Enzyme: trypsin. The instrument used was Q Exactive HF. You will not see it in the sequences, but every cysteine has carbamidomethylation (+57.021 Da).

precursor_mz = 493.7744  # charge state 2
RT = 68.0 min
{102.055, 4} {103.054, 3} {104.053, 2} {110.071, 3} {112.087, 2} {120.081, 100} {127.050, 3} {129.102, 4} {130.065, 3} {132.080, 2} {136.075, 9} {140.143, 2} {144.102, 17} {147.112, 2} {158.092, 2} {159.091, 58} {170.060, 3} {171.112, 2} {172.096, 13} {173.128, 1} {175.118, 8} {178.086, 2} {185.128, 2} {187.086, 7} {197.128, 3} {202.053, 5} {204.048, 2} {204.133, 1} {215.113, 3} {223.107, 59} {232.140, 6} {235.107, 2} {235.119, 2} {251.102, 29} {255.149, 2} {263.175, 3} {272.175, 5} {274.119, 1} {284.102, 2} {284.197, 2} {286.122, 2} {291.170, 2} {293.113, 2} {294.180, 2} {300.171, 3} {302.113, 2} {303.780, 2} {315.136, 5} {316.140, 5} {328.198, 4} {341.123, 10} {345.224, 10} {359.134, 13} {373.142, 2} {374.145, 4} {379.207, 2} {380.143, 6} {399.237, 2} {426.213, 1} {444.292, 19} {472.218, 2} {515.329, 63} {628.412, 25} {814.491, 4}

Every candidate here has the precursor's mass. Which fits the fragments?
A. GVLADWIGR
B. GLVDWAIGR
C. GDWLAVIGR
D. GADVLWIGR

C

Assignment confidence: firm, 99%
Peak identities: 175.118 (y1), 232.140 (y2), 345.224 (y3), 444.292 (y4), 515.329 (y5), 628.412 (y6), 814.491 (y7), 359.134 (b3), 472.218 (b4), 158.092 (y1-NH3), 215.113 (y2-NH3), 328.198 (y3-NH3), 399.237 (y7-NH3^2), 341.123 (b3-H2O), 284.197 (int(LAV)), 112.087 (immonium R-NH3), 159.091 (immonium W)